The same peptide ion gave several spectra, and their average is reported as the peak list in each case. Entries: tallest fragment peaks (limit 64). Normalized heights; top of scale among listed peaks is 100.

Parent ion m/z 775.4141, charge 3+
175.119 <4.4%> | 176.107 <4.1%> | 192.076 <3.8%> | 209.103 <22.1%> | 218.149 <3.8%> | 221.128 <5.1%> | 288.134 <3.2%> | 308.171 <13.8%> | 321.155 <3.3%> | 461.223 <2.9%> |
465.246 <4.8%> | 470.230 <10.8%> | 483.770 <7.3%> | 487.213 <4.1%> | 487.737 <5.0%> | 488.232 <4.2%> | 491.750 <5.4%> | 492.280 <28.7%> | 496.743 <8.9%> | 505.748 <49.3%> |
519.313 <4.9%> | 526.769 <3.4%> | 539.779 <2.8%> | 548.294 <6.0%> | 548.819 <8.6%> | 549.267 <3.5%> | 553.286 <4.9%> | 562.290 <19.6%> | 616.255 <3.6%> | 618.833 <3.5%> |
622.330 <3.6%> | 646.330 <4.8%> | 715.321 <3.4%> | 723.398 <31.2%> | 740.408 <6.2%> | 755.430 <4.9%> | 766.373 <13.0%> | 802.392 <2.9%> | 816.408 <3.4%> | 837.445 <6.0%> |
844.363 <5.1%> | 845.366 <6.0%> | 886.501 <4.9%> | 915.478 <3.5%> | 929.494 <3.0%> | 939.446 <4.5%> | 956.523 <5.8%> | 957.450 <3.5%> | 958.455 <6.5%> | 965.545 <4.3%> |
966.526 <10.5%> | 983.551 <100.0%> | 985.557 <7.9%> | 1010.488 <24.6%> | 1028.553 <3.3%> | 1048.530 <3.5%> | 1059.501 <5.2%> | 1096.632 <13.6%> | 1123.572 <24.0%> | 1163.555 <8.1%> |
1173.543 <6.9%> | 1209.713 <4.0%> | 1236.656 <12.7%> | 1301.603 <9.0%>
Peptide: AHVKGESTEALLPNM(+57.02)VATSLAK, 90%
PTMs: carbamidomethylation on M15 | Elemental formula: C100H170N28O33S | Intensity explained: 35% | Bond coverage: 9 of 21 | Protein match: Glycine--tRNA ligase beta subunit (glyS, P00961) | Protein positions: 120-141 | Species: Escherichia coli
Assignments:
175.119 <4.4%> (?) | 176.107 <4.1%> (?) | 192.076 <3.8%> (?) | 209.103 <22.1%> (b2+) | 218.149 <3.8%> (y2+) | 221.128 <5.1%> (?) | 288.134 <3.2%> (?) | 308.171 <13.8%> (b3+) | 321.155 <3.3%> (?) | 461.223 <2.9%> (b9-H2O++) |
465.246 <4.8%> (?) | 470.230 <10.8%> (b9++) | 483.770 <7.3%> (?) | 487.213 <4.1%> (?) | 487.737 <5.0%> (?) | 488.232 <4.2%> (?) | 491.750 <5.4%> (?) | 492.280 <28.7%> (?) | 496.743 <8.9%> (b10-H2O++) | 505.748 <49.3%> (b10++) |
519.313 <4.9%> (y5+) | 526.769 <3.4%> (?) | 539.779 <2.8%> (?) | 548.294 <6.0%> (?) | 548.819 <8.6%> (?) | 549.267 <3.5%> (?) | 553.286 <4.9%> (b11-H2O++) | 562.290 <19.6%> (b11++) | 616.255 <3.6%> (?) | 618.833 <3.5%> (b12++) |
622.330 <3.6%> (b6+) | 646.330 <4.8%> (?) | 715.321 <3.4%> (?) | 723.398 <31.2%> (?) | 740.408 <6.2%> (?) | 755.430 <4.9%> (?) | 766.373 <13.0%> (?) | 802.392 <2.9%> (?) | 816.408 <3.4%> (?) | 837.445 <6.0%> (?) |
844.363 <5.1%> (?) | 845.366 <6.0%> (?) | 886.501 <4.9%> (?) | 915.478 <3.5%> (?) | 929.494 <3.0%> (?) | 939.446 <4.5%> (b9+) | 956.523 <5.8%> (?) | 957.450 <3.5%> (?) | 958.455 <6.5%> (?) | 965.545 <4.3%> (?) |
966.526 <10.5%> (?) | 983.551 <100.0%> (?) | 985.557 <7.9%> (?) | 1010.488 <24.6%> (b10+) | 1028.553 <3.3%> (?) | 1048.530 <3.5%> (?) | 1059.501 <5.2%> (?) | 1096.632 <13.6%> (?) | 1123.572 <24.0%> (b11+) | 1163.555 <8.1%> (?) |
1173.543 <6.9%> (?) | 1209.713 <4.0%> (?) | 1236.656 <12.7%> (b12+) | 1301.603 <9.0%> (?)

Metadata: The sample was prepared from Escherichia coli. These are HCD spectra.